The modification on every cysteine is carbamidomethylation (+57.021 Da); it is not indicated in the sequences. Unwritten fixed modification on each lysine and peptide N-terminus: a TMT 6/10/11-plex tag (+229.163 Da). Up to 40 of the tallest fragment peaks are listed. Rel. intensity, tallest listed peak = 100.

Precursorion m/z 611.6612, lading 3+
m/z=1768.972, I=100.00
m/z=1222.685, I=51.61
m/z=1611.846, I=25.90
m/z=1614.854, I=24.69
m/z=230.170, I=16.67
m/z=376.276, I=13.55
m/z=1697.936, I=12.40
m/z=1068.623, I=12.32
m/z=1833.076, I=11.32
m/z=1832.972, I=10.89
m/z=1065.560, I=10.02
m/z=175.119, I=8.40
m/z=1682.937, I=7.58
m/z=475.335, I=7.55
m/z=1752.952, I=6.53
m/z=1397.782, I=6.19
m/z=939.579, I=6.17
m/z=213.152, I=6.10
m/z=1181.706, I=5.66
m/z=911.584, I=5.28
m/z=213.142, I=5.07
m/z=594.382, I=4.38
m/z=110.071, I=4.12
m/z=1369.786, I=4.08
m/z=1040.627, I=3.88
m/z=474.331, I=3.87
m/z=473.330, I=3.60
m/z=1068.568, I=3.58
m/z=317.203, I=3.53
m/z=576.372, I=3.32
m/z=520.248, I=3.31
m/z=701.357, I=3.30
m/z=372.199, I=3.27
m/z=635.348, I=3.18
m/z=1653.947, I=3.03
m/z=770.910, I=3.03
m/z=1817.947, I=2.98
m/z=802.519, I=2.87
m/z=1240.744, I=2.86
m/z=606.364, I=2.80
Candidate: NTKHEISEM[Oxidation]NR
Chance of being right: 90%
Chemical formula: C70[13C]8H131N21[15N]2O25S | Theoretical neutral mass: 1831.9616 Da | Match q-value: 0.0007 | From protein: Keratin, type II cytoskeletal 5 (KRT5, P13647) | Protein positions: 381-391 | Taxon: Homo sapiens | Order taken from the database: N1-K3, S7-E8, M9-N10
Ion assignments:
m/z=1768.972, I=100.00 = unknown
m/z=1222.685, I=51.61 = unknown
m/z=1611.846, I=25.90 = unknown
m/z=1614.854, I=24.69 = unknown
m/z=230.170, I=16.67 = cleaved tag
m/z=376.276, I=13.55 = unknown
m/z=1697.936, I=12.40 = unknown
m/z=1068.623, I=12.32 = b5
m/z=1833.076, I=11.32 = unknown
m/z=1832.972, I=10.89 = parent
m/z=1065.560, I=10.02 = unknown
m/z=175.119, I=8.40 = y1
m/z=1682.937, I=7.58 = unknown
m/z=475.335, I=7.55 = unknown
m/z=1752.952, I=6.53 = unknown
m/z=1397.782, I=6.19 = b8
m/z=939.579, I=6.17 = b4
m/z=213.152, I=6.10 = unknown
m/z=1181.706, I=5.66 = b6
m/z=911.584, I=5.28 = a4
m/z=213.142, I=5.07 = unknown
m/z=594.382, I=4.38 = unknown
m/z=110.071, I=4.12 = immonium H
m/z=1369.786, I=4.08 = a8
m/z=1040.627, I=3.88 = a5
m/z=474.331, I=3.87 = unknown
m/z=473.330, I=3.60 = unknown
m/z=1068.568, I=3.58 = unknown
m/z=317.203, I=3.53 = unknown
m/z=576.372, I=3.32 = unknown
m/z=520.248, I=3.31 = unknown
m/z=701.357, I=3.30 = y6-CH4SO
m/z=372.199, I=3.27 = y3-CH4SO
m/z=635.348, I=3.18 = unknown
m/z=1653.947, I=3.03 = unknown
m/z=770.910, I=3.03 = unknown
m/z=1817.947, I=2.98 = unknown
m/z=802.519, I=2.87 = b3
m/z=1240.744, I=2.86 = unknown
m/z=606.364, I=2.80 = unknown

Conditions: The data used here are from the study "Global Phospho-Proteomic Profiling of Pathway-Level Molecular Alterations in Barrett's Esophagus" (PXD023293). Organism(s): Homo sapiens. Enzymatic digestion was performed using trypsin. Acquisition was done on Q Exactive HF-X. Fragment m/z values are singly charged equivalents where a charge could be assigned, and as recorded otherwise.